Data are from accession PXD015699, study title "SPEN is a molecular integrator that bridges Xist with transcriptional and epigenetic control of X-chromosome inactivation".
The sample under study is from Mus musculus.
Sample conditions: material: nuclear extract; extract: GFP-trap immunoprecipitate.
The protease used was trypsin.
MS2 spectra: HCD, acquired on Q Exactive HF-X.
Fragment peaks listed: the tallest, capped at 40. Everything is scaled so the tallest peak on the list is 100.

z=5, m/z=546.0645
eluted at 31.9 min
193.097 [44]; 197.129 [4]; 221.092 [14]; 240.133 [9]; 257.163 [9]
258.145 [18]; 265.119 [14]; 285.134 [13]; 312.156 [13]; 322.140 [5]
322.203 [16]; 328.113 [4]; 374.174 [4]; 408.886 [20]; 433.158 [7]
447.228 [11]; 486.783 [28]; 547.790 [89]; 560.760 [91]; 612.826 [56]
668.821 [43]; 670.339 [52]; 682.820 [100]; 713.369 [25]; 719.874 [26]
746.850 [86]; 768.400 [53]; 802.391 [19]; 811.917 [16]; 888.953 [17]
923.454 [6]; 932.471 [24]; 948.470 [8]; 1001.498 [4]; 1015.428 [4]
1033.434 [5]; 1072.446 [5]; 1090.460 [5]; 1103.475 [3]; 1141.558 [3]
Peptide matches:
1) TGYEQFHSGPSPVDHDSLESKRPR - high
PTMs: none
Molecular formula: C117H176N36O40
Explained intensity: 37%
Protein match: Nuclear receptor corepressor 1 (Ncor1, Q5RIM6)
Peak labels: y(5)²⁺ 322.20, y(8)²⁺ 486.78, y(10)²⁺ 612.83, y(10)³⁺ 408.89, y(11)²⁺ 670.34, y(11)³⁺ 447.23, y(12)²⁺ 719.87, y(13)²⁺ 768.40, y(14)²⁺ 811.92, y(16)²⁺ 888.95, y(17)²⁺ 932.47, y(21)³⁺ 802.39, b(3) 322.14, int. PVD 312.16